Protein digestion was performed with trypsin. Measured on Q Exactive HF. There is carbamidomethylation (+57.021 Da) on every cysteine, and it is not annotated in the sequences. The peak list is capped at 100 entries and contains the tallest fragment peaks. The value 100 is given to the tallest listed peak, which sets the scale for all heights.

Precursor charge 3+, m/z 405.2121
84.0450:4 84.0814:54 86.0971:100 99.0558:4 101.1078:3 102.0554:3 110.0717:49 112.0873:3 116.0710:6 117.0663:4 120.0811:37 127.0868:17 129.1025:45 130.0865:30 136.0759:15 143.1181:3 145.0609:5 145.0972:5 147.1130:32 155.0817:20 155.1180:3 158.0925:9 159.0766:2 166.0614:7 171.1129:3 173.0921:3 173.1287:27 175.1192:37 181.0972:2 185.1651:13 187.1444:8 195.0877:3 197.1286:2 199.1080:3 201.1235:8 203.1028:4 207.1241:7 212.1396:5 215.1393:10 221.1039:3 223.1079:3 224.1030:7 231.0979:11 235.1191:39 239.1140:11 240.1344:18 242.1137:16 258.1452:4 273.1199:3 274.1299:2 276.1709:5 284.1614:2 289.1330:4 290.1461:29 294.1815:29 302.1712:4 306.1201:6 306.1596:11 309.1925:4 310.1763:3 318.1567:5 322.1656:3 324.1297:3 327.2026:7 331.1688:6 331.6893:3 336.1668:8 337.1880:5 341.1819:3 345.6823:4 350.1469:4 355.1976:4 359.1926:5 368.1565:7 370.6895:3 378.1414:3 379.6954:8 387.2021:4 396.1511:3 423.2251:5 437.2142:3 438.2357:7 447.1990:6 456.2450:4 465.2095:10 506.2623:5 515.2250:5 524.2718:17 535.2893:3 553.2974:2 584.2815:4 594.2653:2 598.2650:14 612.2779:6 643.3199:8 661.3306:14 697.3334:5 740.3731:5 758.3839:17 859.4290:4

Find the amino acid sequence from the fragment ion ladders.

Precursor m/z 405.2121 at 3+ works out to 1212.614 Da neutral mass.

y-ion ladder, read starting at the C-terminus, from H2O plus a proton (19.018):
y1 147.1130: +128.0952 = K
y2 294.1815: +147.0685 = F
y3 423.2251: +129.0436 = E
y4 524.2718: +101.0467 = T
y5 661.3306: +137.0588 = H
y6 758.3839: +97.0533 = P
y7 859.4290: +101.0451 = T
Whole peptide (MH+) minus the last y ion: 354.19 = a gap, left open

The b series goes from the N-terminus, and its starting value is a proton (1.007):
b2 155.0817: +154.0744 = a gap (could be G + P, in either order)
b3 242.1137: +87.0320 = S
b4 355.1976: +113.0839 = L/I
b5 456.2450: +101.0474 = T
b6 553.2974: +97.0524 = P

The steps fix [154.0744 Da]SLTPHTEFK, where a mass stands for residues that they leave open. Read L as L or I.

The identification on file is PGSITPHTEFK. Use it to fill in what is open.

- PG: calculated 154.074, observed 154.0744
The peptide's calculated mass is 1212.614 Da.

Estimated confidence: 0.99
Assignments:
- 84.0450: imm E-H2O
- 84.0814: imm K-NH3
- 86.0971: imm L/I
- 101.1078: imm K
- 102.0554: imm E
- 110.0717: imm H
- 117.0663: int. GS-CO
- 120.0811: imm F
- 127.0868: a2
- 129.1025: y1-H2O
- 130.0865: y1-NH3
- 145.0609: int. GS
- 147.1130: y1
- 155.0817: b2
- 171.1129: int. TP-CO
- 173.1287: int. SI-CO
- 181.0972: int. TP-H2O
- 187.1444: int. IT-CO
- 197.1286: int. IT-H2O
- 199.1080: int. TP
- 201.1235: int. SI
- 203.1028: int. TE-CO
- 207.1241: int. PH-CO
- 215.1393: int. IT
- 221.1039: int. HT-H2O
- 224.1030: b3-H2O
- 231.0979: int. TE
- 235.1191: int. PH
- 239.1140: int. HT
- 240.1344: int. GSI-H2O
- 242.1137: b3
- 258.1452: int. GSI
- 276.1709: y2-H2O
- 284.1614: int. SIT-H2O
- 294.1815: y2
- 302.1712: int. SIT
- 318.1567: int. TPH-H2O
- 322.1656: y5-H2O 2+
- 327.2026: a4
- 331.1688: y5 2+
- 336.1668: int. TPH
- 337.1880: b4-H2O
- 345.6823: b7 2+
- 350.1469: int. HTE-H2O
- 355.1976: b4
- 359.1926: int. GSIT
- 368.1565: int. HTE
- 370.6895: y6-H2O 2+
- 379.6954: y6 2+
- 387.2021: b8-H2O 2+
- 423.2251: y3
- 437.2142: int. TPHT
- 438.2357: b5-H2O
- 456.2450: b5
- 465.2095: int. PHTE
- 506.2623: y4-H2O
- 515.2250: int. HTEF
- 524.2718: y4
- 535.2893: b6-H2O
- 553.2974: b6
- 612.2779: int. PHTEF
- 643.3199: y5-H2O
- 661.3306: y5
- 740.3731: y6-H2O
- 758.3839: y6
- 859.4290: y7